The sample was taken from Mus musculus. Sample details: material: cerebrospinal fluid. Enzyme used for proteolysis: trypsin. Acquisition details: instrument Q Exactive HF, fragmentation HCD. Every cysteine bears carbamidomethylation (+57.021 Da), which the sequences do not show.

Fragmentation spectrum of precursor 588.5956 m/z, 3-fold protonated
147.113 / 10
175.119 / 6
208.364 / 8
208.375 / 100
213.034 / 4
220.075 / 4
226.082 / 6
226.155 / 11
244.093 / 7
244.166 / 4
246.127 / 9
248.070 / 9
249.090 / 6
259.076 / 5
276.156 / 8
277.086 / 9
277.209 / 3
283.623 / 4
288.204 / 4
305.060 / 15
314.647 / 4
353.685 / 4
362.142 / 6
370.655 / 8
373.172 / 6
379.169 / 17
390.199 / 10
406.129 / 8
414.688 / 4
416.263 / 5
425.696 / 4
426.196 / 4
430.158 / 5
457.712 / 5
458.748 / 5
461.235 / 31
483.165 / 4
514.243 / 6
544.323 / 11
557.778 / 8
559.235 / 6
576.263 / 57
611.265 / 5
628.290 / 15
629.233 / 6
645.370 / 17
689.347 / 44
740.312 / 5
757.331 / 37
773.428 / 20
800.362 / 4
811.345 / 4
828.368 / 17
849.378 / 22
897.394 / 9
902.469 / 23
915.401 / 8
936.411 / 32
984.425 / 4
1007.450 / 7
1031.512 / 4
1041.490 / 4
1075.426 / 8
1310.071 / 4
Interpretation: KPCQNEASCIDANEK - very strong, 99%
Monoisotopic mass: 1762.7614 Da | Bond coverage: 12 of 14 | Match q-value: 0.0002 | Protein: Delta and Notch-like epidermal growth factor-related receptor (Dner, Q8JZM4) | Order not shown by the fragments: K1-P2, C3-Q4
Peak identities: 147.113 y1 | 276.156 y2 | 390.199 y3 | 461.235 y4 | 576.263 y5 | 689.347 y6 | 849.378 y7 | 936.411 y8 | 1007.450 y9 | 226.155 b2 | 514.243 b4 | 628.290 b5 | 314.647 b5^2 | 757.331 b6 | 379.169 b6^2 | 828.368 b7 | 414.688 b7^2 | 915.401 b8 | 1075.426 b9 | 373.172 y3-NH3 | 559.235 y5-NH3 | 611.265 b5-NH3 | 370.655 b6-NH3^2 | 811.345 b7-NH3 | 897.394 b8-H2O | 220.075 internal-SC-CO | 226.082 internal-NE-H2O | 244.093 internal-NE | 248.070 internal-SC | 430.158 internal-DANE | 629.233 internal-PCQNE